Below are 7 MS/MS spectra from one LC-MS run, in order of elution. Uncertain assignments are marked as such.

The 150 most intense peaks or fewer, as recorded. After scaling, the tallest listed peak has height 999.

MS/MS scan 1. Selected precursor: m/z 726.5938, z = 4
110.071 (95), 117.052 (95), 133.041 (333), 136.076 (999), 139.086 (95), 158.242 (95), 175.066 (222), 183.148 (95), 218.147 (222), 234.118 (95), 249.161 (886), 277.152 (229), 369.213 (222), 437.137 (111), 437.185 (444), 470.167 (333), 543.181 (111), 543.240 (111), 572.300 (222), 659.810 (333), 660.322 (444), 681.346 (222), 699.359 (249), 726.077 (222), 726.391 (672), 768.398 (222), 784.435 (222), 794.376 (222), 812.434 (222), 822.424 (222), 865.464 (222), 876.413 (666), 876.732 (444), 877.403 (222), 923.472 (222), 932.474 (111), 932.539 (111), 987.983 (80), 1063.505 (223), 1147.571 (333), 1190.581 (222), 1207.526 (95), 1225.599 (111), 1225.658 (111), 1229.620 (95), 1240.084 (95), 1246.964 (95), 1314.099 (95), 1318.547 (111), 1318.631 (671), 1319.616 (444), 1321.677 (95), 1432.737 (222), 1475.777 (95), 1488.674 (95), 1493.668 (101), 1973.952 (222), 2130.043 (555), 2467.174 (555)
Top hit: LYC[Carbamidomethyl]SSYGVEYIHIPSKEQC[Carbamidomethyl]DWLR
Chance of being right: 0.90
Also possible: none
Modified residues: carbamidomethylation on C3 and carbamidomethylation on C19
Monoisotopic mass: 2902.3418 Da
Intensity explained: 42%
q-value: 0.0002
Precursor neutral mass: 2902.346 Da
Peak labels:
110.071	imm. H
136.076	imm. Y
249.161	a2
277.152	b2
437.185	b3
659.810	y10++
876.413	y21+++
877.403	y6
1190.581	y19++
1225.599	y20-NH3++
1314.099	y21++
1318.631	y10
1973.952	y15
2130.043	y17
2467.174	y20

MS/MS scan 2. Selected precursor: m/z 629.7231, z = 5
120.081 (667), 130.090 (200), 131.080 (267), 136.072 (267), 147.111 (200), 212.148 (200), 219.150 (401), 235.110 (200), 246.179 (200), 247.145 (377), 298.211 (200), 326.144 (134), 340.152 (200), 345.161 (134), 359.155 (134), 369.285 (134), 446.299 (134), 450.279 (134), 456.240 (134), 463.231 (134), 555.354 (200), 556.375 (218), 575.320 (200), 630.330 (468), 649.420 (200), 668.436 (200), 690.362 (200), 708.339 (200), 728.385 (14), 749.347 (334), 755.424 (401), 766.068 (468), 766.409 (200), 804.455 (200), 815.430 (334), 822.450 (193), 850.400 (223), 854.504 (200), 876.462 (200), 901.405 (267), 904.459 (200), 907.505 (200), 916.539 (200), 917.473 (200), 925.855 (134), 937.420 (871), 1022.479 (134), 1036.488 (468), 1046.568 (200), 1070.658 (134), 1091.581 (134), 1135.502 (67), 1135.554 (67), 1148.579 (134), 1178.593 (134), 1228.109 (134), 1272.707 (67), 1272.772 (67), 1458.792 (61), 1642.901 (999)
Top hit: GTTGTQASFLSLFHGDHDKVELLDETVVK
Chance of being right: 0.60
Also possible: none
Precursor neutral mass: 3143.579 Da
Peak labels:
120.081	imm. F
131.080	a2
147.111	y1
246.179	y2
446.299	y4
690.362	y6
916.539	y8
917.473	y16++
1228.109	b23++

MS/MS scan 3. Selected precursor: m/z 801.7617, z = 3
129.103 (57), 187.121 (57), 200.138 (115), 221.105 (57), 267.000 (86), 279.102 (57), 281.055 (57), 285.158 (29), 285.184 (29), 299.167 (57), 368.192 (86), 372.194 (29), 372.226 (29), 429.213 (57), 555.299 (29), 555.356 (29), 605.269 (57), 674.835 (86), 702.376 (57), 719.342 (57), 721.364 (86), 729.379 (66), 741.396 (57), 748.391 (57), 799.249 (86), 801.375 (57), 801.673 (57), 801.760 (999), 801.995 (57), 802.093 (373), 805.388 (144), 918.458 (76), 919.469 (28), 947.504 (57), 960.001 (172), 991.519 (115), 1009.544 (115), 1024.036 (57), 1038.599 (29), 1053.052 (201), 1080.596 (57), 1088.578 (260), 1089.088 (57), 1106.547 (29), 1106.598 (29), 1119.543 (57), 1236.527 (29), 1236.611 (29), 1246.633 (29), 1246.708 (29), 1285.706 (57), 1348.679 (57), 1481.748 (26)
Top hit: NLASVSKEILGTAQSVGC[Carbamidomethyl]RVEGK
Chance of being right: 0.90
Also possible: none
Modified residues: carbamidomethylation on C18
Monoisotopic mass: 2402.2588 Da
Intensity explained: 64%
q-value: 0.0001
Precursor neutral mass: 2402.263 Da
Peak labels:
129.103	y1-H2O
200.138	a2
299.167	b3
368.192	b4-H2O
674.835	y13++
702.376	y20+++
741.396	b15-H2O++
748.391	y6
801.760	precursor+++
802.093	precursor+++ 13C
805.388	y7
960.001	y18++
1009.544	y19++
1038.599	b10-NH3
1053.052	y20++
1088.578	y21++
1089.088	y21++ 13C
1119.543	y10
1348.679	y13

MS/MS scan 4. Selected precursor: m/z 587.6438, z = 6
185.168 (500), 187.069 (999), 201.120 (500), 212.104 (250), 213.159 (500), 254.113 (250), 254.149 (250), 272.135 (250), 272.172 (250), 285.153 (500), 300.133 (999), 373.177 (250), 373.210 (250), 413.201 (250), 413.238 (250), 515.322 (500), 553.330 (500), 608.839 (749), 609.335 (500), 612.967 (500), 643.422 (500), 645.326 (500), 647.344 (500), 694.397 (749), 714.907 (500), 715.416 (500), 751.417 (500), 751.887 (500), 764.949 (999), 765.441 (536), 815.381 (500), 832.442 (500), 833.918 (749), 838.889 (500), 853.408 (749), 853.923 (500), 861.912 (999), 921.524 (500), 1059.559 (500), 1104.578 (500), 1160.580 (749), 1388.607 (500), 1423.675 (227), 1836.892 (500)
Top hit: VLETNLIHAPQVADAILGNQMFSHYDKPTIGK
Chance of being right: 0.60
Also possible: none
Precursor neutral mass: 3519.819 Da
Peak labels:
185.168	a2
201.120	y4-NH3++
213.159	b2
300.133	internal GNQ
413.238	internal DAIL
515.322	y5
608.839	b11++
643.422	y6
751.417	b14++
765.441	b7-H2O
853.408	y15-NH3++
861.912	y15++
921.524	y8

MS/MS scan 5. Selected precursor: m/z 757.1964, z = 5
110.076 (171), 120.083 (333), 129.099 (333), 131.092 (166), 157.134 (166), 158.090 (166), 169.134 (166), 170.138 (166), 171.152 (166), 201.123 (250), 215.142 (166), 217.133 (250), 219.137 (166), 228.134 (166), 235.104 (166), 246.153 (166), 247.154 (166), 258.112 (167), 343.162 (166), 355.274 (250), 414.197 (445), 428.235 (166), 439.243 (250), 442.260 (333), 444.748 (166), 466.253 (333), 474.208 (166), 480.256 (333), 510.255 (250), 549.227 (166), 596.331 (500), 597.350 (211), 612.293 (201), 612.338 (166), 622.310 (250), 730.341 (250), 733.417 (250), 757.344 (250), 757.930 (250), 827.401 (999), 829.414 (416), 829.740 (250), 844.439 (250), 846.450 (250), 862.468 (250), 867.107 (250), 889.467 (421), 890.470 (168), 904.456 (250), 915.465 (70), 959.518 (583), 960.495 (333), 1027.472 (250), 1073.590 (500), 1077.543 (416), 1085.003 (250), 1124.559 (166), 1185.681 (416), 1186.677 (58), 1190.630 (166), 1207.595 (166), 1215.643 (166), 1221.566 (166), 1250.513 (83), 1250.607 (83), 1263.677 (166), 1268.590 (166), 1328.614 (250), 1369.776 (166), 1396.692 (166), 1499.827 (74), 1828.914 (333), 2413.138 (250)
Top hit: LMSRPFGVALLIAGFDKDKGPQLYHAEPSGTFYR
Chance of being right: 0.60
Also possible: none
Precursor neutral mass: 3780.946 Da
Peak labels:
120.083	imm. F
158.090	y1-NH3
217.133	a2
228.134	internal GVA
414.197	y7++
444.748	b8++
480.256	b9++
730.341	y6
827.401	y7
959.518	b9
1027.472	y9
1185.681	b11
1186.677	b11 13C
1369.776	b13
2413.138	y21

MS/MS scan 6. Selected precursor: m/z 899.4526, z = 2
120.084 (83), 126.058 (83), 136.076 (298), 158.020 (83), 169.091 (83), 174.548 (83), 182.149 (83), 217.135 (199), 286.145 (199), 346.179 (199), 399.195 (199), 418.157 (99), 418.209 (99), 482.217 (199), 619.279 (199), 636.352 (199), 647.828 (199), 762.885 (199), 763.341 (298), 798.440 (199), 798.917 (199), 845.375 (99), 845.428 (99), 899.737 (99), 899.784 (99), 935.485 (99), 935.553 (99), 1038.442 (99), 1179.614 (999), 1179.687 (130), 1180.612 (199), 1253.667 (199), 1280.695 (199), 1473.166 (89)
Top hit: AMAPFTPFLADGIYQR
Chance of being right: 0.90
Also possible: none
Modified residues: none
Monoisotopic mass: 1796.8920 Da
Intensity explained: 40%
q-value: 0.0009
Precursor neutral mass: 1796.891 Da
Peak labels:
136.076	imm. Y
286.145	y2-NH3
619.279	b6
636.352	y5
762.885	y13++
935.485	y8
1179.614	y10
1180.612	y10 13C

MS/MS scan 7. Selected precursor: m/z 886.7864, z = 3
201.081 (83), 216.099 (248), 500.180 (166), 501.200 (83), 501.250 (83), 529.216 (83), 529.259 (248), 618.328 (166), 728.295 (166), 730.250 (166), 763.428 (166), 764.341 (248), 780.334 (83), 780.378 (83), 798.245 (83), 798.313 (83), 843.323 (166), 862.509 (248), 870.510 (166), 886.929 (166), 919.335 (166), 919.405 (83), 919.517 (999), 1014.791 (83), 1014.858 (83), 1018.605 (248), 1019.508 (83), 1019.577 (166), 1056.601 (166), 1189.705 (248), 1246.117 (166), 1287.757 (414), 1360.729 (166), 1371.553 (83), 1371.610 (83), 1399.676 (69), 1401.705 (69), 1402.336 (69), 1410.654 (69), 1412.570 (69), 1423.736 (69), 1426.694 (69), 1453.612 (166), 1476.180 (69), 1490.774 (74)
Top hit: NTEAIDDC[Carbamidomethyl]PAGNIVGLVGVDQFLLK
Chance of being right: 0.90
Also possible: none
Modified residues: carbamidomethylation on C8
Monoisotopic mass: 2657.3371 Da
Intensity explained: 45%
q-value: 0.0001
Precursor neutral mass: 2657.337 Da
Peak labels:
216.099	b2
529.259	b5
763.428	y6
862.509	y7
870.510	y17++
919.335	b8
919.517	y8
1018.605	y9
1287.757	y12
1371.610	b13
1453.612	b14-NH3

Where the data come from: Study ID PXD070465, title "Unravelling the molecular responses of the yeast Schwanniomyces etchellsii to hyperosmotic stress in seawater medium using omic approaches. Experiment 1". Recorded for this sample: organism: Schwanniomyces etchellsii; strain: CECT 11406; material: yeast cells. Enzyme used for proteolysis: trypsin. Analysis was carried out on TripleTOF 6600+.